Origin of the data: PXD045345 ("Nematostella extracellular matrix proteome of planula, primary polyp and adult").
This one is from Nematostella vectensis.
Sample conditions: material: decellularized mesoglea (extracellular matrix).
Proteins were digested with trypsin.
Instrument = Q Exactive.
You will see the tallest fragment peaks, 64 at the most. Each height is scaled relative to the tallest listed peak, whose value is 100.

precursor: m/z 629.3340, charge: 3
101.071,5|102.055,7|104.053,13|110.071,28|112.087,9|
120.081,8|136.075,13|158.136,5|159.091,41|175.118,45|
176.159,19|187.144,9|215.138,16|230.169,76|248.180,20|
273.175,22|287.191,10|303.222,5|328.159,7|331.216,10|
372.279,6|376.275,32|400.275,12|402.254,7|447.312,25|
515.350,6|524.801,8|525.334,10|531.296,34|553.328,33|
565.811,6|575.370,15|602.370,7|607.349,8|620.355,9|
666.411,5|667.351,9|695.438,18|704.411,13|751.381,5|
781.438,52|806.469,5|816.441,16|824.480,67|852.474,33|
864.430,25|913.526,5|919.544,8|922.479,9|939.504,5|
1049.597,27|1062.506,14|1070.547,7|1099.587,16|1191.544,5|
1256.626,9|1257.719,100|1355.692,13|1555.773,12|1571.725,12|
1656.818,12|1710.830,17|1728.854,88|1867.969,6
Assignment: [TMT6plex]-TAEVWMDEYK[TMT6plex]R
Confidence: confident
Not ruled out: none in contention
Molecular formula: C79[13C]8H134N18[15N]2O24S | Theoretical neutral mass: 1884.9810 Da | Cleavages seen: 9 of 10 | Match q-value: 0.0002 | Species: Nematostella vectensis | Observed mass: 1884.980 Da | Order not fixed by the main ion series: Y9-K10
Labelled peaks: 102.055 (immonium E), 104.053 (immonium M), 112.087 (immonium R-NH3), 136.075 (immonium Y), 159.091 (immonium W), 175.118 (y1+), 230.169 (intact tag), 303.222 (a1+), 331.216 (b1+), 402.254 (b2+), 515.350 (y2-NH3+), 531.296 (b3+), 695.438 (y3+), 806.469 (y4-H2O+), 816.441 (b5+), 824.480 (y4+), 922.479 (y5-NH3+), 939.504 (y5+), 1062.506 (b7+), 1070.547 (y6+), 1191.544 (b8+), 1256.626 (y7+), 1355.692 (y8+), 1555.773 (y10+)